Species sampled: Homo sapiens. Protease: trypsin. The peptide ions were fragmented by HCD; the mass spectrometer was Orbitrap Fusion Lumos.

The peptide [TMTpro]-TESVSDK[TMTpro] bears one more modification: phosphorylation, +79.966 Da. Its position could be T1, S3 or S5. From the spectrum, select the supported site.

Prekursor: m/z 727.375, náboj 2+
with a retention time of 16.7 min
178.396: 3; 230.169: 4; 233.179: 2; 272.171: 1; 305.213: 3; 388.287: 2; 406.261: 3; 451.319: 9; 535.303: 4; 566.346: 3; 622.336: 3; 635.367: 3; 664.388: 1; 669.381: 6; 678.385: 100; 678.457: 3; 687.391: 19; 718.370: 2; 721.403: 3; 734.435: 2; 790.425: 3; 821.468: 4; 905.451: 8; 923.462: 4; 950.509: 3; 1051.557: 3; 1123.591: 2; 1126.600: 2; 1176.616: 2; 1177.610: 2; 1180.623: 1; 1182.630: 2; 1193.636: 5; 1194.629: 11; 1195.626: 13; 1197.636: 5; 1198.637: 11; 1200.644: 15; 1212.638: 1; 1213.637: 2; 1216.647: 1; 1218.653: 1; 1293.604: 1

S5 is the site: [TMTpro]-TESVS[Phospho]DK[TMTpro]. b3 at 622.336 and b4 at 721.403 can be matched with the modification on S5, but not with it on S3. It is S5, and not T1, that fits b1 at 406.261, b2 at 535.303 and b4 at 721.403.

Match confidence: high
Peak identities: [(305.213, "cleaved tag"), (406.261, "b1"), (451.319, "y1"), (535.303, "b2"), (566.346, "y2"), (622.336, "b3"), (635.367, "y3-H3PO4"), (678.385, "p-H3PO4²⁺"), (718.370, "p-H2O²⁺"), (721.403, "b4"), (734.435, "y4-H3PO4"), (790.425, "b5-H3PO4"), (821.468, "y5-H3PO4"), (905.451, "b6-H3PO4"), (950.509, "y6-H3PO4")]